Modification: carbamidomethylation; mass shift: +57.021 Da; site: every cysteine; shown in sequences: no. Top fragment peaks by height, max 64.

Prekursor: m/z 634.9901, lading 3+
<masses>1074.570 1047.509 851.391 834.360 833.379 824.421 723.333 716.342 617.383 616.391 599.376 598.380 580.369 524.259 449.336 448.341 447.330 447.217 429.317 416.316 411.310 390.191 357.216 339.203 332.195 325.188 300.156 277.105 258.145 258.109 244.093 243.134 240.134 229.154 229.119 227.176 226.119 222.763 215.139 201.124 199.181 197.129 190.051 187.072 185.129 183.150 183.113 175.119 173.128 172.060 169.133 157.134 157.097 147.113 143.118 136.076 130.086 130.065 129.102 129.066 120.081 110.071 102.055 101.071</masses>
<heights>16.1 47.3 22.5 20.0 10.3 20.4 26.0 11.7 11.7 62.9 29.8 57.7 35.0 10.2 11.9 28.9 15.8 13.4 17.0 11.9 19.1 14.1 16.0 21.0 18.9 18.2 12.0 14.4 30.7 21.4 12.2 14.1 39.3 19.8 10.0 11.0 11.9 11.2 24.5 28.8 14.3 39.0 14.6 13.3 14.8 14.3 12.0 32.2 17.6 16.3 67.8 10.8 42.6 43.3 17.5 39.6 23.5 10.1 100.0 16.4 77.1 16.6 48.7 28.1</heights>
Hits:
* (carb)-LTVADALEPVQFEDGQK (prob. 0.90)
Theoretical neutral mass: 1901.9371 Da
Precursor mass error: +6.0 ppm
Intensity explained: 44%
Cleavages seen: 9 of 16
Taxon: Homo sapiens
Neutral mass: 1901.948 Da
Fragment ions:
Imm-Q 101.071
Imm-E 102.055
Imm-F 120.081
a1 129.102
y1-NH3 130.086
y1 147.113
b1 157.097
b2-H2O 240.134
int(ADA) 258.109
b2 258.145
int(DAL) 300.156
int(PVQ) 325.188
y3 332.195
b3-H2O 339.203
b3 357.216
y4 447.217
y9^2 524.259
y6 723.333
y7-H2O 833.379
y7-NH3 834.360
y7 851.391
y9 1047.509

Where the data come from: The sample was sourced from Homo sapiens. Sample details: material: liver tissue; method: LC-MS/MS, Q Exactive HF. Digestion protease: trypsin. Which fragmentation method? HCD.